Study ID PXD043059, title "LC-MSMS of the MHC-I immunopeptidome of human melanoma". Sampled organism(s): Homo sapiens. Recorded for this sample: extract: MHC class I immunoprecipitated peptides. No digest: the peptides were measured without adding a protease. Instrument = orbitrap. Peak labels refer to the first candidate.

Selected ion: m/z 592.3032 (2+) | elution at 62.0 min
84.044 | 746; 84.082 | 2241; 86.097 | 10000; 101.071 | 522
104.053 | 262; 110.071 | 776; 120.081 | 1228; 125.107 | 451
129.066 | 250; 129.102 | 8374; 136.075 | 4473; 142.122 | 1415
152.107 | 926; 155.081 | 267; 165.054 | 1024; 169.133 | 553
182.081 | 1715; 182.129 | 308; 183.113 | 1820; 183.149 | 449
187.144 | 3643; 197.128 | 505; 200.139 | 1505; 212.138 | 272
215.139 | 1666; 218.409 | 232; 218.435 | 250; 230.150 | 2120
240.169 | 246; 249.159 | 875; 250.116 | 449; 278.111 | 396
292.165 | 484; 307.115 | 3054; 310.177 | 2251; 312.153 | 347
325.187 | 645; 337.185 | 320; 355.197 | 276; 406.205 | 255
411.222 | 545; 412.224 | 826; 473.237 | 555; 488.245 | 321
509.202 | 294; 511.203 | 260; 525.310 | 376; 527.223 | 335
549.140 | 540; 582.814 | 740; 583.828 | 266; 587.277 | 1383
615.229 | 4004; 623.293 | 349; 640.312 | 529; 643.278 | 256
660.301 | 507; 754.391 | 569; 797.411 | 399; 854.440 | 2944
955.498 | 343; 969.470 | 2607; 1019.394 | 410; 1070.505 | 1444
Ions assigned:
y1: 182.081
y2: 310.177
y3: 473.237
y4: 587.277
y6: 797.411
y7: 854.440
y8: 969.470
y9: 1070.505
b2: 215.139
y2-H2O: 292.165
b2-H2O: 197.128
b3-H2O: 312.153
a2: 187.144
internal GP: 155.081
internal NY-CO: 250.116
internal NY: 278.111
internal PIN: 325.187
internal NYK: 406.205
internal PINY: 488.245
imm K-NH3: 84.082
imm L/I: 86.097
imm Y: 136.075
Top hit: LTDGPINYKY, 99%
Monoisotopic mass: 1182.5921 Da
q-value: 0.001
Protein match: Attractin-like protein 1 (ATRNL1, Q5VV63)
Residues: 106-115
Organism: Homo sapiens
Neutral mass: 1182.592 Da